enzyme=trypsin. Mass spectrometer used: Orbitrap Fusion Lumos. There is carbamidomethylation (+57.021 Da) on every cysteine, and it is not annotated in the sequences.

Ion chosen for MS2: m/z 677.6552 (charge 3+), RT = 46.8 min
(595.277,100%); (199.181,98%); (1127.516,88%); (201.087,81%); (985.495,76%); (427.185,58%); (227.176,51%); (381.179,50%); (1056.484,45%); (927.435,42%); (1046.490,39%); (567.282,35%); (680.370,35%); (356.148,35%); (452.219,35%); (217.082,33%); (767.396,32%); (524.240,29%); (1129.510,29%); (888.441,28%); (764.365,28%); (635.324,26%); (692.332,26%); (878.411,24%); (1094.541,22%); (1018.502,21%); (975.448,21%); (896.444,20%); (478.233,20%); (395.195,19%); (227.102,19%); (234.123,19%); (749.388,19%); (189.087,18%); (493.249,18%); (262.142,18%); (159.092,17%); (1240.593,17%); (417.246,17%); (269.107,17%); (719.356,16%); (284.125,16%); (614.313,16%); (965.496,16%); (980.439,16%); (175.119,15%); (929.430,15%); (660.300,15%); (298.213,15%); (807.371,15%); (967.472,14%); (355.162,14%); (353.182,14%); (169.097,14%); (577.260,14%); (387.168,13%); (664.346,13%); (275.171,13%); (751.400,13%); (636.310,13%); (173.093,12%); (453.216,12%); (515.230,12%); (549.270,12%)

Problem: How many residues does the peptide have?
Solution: 20 residues long.

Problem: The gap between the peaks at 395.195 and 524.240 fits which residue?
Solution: That is a gap of 129.045, so it matches glutamate (E) (residue mass 129.043).

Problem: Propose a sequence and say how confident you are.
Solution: PAPEEAPPGEAPPKEDLSEA
Posterior probability: 99%

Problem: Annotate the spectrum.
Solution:
y8: 888.441
y9: 985.495
y9(2+): 493.249
y19(2+): 967.472
b2: 169.097
b4: 395.195
b5: 524.240
b6: 595.277
b7: 692.332
b10: 975.448
b11: 1046.490
b13: 1240.593
y2-H2O: 201.087
b6-H2O: 577.260
a6: 567.282
int PGE: 284.125
int PGEA: 355.162
int PEE: 356.148
int PPGE: 381.179
int APEE: 427.185
int PPGEA: 452.219
int PPGEAP: 549.270
int PPKEDL: 680.370

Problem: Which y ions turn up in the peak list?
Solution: y8, y9 and y19.

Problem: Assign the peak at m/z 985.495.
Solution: What appears at m/z 985.495 is y9, namely the last 9 residues (PPKEDLSEA), charge 1+.